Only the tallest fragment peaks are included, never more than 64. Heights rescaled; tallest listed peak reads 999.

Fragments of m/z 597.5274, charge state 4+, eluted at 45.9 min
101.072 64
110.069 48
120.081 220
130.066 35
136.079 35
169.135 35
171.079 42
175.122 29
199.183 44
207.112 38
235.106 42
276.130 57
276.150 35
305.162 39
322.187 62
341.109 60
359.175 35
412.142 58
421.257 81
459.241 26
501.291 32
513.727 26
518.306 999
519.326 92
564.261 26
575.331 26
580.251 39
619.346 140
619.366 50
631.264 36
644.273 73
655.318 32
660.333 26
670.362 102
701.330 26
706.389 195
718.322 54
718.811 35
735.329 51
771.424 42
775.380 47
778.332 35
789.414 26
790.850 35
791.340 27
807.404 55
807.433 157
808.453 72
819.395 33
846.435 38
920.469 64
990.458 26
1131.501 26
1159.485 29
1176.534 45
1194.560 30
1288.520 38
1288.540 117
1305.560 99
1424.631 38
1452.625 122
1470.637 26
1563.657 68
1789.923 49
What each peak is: 175.122 [y1 +R]; 322.187 [y2 +F]; 421.257 [y3 +V]; 518.306 [y4 +P]; 619.366 [y5 +T]; 706.389 [y6 +S]; 807.433 [y7 +T]; 990.458 [b9]; 1176.534 [b10 +W]; 1305.560 [b11 +E]; 1452.625 [b12 +F]; 790.850 [b13^2+ +Q]; 305.162 [y2-NH3]; 501.291 [y4-NH3]; 789.414 [y7-H2O]; 459.241 [y8-H2O^2+]; 1194.560 [y10-NH3]; 341.109 [b3-NH3]; 412.142 [b4-NH3]; 1159.485 [b10-NH3]; 580.251 [b10-NH3^2+]; 1288.540 [b11-NH3]; 644.273 [b11-H2O^2+]; 1563.657 [b13-NH3]; 101.072 [a1]; 1424.631 [a12]; 110.069 [Imm-H]; 120.081 [Imm-F]
Best candidate: QDNAVSHHTWEFQTSTPVFR (prob. 99%)
Modified residues: none | Calculated monoisotopic mass: 2386.1091 Da | Matched intensity: 64% | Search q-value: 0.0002 | Observed mass: 2386.080 Da

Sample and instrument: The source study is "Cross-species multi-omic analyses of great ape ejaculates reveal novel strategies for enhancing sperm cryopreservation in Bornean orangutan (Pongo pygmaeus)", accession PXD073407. The study covers Pan troglodytes and Pongo pygmaeus. Conditions of this sample: material: seminal plasma. Proteins were cut into peptides with trypsin. The mass spectrometer was Orbitrap Fusion.